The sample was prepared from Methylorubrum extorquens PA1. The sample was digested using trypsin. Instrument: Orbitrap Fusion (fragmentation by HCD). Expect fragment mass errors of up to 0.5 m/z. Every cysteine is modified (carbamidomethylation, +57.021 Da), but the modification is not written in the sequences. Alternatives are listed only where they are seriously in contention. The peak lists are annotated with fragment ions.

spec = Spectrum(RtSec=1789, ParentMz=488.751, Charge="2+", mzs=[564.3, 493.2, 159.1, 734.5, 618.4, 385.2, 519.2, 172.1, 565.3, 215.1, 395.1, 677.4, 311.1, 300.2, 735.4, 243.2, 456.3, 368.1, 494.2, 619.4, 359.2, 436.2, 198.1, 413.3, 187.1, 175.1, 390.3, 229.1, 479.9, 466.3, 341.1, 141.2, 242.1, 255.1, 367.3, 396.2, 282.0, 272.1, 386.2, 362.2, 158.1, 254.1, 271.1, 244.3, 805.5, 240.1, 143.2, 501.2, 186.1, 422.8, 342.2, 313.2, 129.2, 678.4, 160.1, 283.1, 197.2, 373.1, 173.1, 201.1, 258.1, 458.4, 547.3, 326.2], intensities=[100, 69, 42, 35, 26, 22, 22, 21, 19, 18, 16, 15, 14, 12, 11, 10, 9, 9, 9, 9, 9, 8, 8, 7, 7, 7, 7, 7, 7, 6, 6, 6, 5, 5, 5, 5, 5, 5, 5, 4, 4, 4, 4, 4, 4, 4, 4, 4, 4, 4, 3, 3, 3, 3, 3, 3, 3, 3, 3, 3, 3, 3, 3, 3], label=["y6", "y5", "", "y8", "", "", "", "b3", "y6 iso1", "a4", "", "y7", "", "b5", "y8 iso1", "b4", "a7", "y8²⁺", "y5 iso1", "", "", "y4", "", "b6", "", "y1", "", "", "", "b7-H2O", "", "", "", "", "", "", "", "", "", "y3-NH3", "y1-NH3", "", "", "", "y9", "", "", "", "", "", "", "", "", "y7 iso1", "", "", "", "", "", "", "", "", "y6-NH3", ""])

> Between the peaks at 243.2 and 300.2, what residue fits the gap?
The difference is 57.0, which corresponds to glycine (G), residue mass 57.0.

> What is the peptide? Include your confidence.
GGGAGLAGGGFR 99%

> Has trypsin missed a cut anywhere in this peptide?
No site was missed.